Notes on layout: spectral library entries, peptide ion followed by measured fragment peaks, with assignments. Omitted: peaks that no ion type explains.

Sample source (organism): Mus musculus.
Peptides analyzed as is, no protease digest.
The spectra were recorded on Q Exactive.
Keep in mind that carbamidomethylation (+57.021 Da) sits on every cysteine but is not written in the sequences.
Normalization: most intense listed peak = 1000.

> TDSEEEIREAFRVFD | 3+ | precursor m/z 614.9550
```
102.055[12] = imm(E)
120.081[17] = imm(F)
134.046[11] = y1
189.087[84] = a2
217.082[121] = b2
304.115[10] = b3
576.814[40] = y9++
608.950[21] = parent-H2O+++
641.334[25] = y10++
862.397[15] = y14-H2O++
862.897[39] = y14-NH3++
1410.697[168] = y11
1626.774[1000] = y13
1741.804[259] = y14
```
Match probability: 99%